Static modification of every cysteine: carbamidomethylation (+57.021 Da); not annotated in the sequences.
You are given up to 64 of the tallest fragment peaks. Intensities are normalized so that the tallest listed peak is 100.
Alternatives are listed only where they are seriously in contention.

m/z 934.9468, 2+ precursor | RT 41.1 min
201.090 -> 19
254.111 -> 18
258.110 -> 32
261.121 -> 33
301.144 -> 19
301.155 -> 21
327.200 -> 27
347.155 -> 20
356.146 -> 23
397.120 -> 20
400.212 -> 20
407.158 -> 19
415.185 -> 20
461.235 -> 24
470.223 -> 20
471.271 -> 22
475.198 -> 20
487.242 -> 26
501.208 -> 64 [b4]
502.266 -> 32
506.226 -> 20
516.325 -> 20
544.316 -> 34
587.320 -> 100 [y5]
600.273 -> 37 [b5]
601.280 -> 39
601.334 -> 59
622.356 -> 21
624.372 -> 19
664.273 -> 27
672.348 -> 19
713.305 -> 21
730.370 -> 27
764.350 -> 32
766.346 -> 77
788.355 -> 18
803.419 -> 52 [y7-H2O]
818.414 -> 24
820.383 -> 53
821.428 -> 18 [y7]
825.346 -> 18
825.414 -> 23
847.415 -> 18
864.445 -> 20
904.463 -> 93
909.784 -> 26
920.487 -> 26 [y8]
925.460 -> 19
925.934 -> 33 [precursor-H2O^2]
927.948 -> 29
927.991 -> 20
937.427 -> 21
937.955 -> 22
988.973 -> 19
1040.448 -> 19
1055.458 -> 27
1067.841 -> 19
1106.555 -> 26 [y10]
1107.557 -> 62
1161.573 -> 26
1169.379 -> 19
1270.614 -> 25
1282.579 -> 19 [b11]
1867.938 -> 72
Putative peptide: DQWAVYGEVYAPLSDR (prob. 0.90)
Mods: none
Theoretical neutral mass: 1867.8741 Da
Share of listed intensity explained: 20%
Bond coverage: 6 of 15
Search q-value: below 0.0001
From protein: TonB-dependent receptor (CCNA_00615, A0A0H3C5V2)
Protein positions: 615-630
Protein's organism: Caulobacter vibrioides
Measured neutral mass: 1867.879 Da
Order taken from the database: D1-A4, G7-E8, Y10-A11, P12-R16

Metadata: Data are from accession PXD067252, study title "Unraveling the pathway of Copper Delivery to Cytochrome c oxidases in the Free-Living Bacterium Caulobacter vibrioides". The sample was taken from Caulobacter vibrioides NA1000. Conditions of this sample: strain: NA1000; material: whole cells. Digestion protease: trypsin. The instrument used was timsTOF Pro.